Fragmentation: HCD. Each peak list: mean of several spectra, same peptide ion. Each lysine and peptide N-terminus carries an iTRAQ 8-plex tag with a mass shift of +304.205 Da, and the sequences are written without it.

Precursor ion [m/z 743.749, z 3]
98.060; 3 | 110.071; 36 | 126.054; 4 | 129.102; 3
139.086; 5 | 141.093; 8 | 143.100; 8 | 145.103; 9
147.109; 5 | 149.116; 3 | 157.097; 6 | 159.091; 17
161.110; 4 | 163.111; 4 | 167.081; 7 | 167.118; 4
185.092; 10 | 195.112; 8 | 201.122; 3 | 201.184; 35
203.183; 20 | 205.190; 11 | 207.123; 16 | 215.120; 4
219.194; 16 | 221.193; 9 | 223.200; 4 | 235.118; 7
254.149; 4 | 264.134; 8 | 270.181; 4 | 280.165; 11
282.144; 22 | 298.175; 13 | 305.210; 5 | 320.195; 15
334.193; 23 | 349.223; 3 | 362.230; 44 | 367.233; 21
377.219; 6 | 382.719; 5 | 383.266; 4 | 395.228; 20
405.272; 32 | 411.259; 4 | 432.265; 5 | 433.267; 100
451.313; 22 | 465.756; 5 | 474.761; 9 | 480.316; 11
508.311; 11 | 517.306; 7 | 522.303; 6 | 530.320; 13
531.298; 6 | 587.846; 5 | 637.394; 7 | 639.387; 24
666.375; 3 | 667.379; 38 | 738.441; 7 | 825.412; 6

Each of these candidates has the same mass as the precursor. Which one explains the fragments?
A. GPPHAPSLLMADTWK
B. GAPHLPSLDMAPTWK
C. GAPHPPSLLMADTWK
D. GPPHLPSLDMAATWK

Best fit: C
Series b and y, matched ions: 8 for A, 8 for B, 12 for C and 4 for D.

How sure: 0.99
Identified fragments:
110.071	imm H
157.097	PS-CO internal
159.091	imm W
167.081	PS-H2O internal
167.118	PP-CO internal
185.092	PS internal
195.112	PP internal
201.122	SL internal
207.123	PH-CO internal
235.118	PH internal
264.134	PPS-H2O internal
280.165	PSL-H2O internal
282.144	PPS internal
298.175	PSL internal
305.210	intact tag
334.193	b_4++
362.230	b_1
382.719	b_5++
395.228	PPSL internal
405.272	a_2
411.259	PSLL internal
433.267	b_2
451.313	y_1
465.756	b_7-H2O++
474.761	b_7++
508.311	PPSLL internal
530.320	b_3
531.298	b_8++
587.846	b_9++
637.394	y_2
639.387	a_4
667.379	b_4
738.441	y_3